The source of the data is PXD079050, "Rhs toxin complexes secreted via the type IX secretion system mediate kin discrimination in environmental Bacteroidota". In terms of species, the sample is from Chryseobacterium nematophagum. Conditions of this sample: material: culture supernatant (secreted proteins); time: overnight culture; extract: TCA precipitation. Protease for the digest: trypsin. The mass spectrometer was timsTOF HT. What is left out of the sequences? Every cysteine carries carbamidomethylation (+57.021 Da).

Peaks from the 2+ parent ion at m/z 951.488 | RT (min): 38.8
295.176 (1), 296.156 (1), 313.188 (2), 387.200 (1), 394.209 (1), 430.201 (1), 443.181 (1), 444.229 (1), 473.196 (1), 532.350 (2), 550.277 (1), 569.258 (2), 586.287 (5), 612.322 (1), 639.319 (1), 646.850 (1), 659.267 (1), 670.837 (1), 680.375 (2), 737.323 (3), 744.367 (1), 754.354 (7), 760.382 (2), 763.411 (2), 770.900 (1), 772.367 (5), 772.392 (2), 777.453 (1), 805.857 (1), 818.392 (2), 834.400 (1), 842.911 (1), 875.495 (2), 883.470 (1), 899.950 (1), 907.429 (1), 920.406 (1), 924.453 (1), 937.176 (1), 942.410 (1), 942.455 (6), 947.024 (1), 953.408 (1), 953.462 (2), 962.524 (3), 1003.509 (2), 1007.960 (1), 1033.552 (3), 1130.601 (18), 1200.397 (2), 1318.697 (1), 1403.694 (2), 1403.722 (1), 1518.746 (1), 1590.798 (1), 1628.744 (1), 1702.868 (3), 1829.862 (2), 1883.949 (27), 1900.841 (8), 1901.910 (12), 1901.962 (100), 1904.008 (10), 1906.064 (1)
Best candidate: QAIADSWPASIDDSVAKK (0.99)
Mods: none
Chemical formula: C83H132N22O29
Calculated mass: 1900.9531 Da
Observed mass: 1900.961 Da
Order not fixed by the main ion series: Q1-A2, I11-D13, S14-K18
Peak labels: y5 at 532.350, y8 at 875.495, y9 at 962.524, y10 at 1033.552, y11 at 1130.601, y13 at 1403.722, y14 at 1518.746, y16 at 1702.868, b3 at 313.188, b6 at 586.287, b7 at 772.367, b3-18 at 295.176, b3-17 at 296.156, b6-17 at 569.258, b7-18 at 754.354, a7 at 744.367, precursor at 1901.962